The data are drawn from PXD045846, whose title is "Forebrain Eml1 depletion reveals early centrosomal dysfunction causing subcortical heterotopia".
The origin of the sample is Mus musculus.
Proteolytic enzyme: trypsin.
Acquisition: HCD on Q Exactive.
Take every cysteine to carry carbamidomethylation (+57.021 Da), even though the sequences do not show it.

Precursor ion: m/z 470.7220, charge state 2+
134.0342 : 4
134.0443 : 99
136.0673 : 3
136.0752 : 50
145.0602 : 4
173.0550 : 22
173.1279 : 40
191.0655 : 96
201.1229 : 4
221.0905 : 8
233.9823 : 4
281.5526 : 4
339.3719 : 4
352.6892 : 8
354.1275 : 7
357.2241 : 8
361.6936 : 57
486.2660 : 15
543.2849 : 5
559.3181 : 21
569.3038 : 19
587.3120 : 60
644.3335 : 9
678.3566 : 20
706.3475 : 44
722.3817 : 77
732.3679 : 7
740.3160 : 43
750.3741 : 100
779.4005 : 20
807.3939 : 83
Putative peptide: SLRTEYGD (95%)
Modified residues: none
Molecular formula: C39H61N11O16
Mass error: -0.3 ppm
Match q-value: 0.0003
Source protein: Delta-1-pyrroline-5-carboxylate synthase (Aldh18a1, Q9Z110)
Neutral mass: 939.429 Da
Order not fixed by the main ion series: S1-L2, T4-E5
Annotation:
134.0443 → y1
136.0752 → imm Y
173.0550 → y2-H2O
173.1279 → a2
191.0655 → y2
201.1229 → b2
221.0905 → int(YG)
354.1275 → y3
357.2241 → b3
559.3181 → a5
569.3038 → b5-H2O
587.3120 → b5
722.3817 → a6
732.3679 → b6-H2O
740.3160 → y6
750.3741 → b6
779.4005 → a7
807.3939 → b7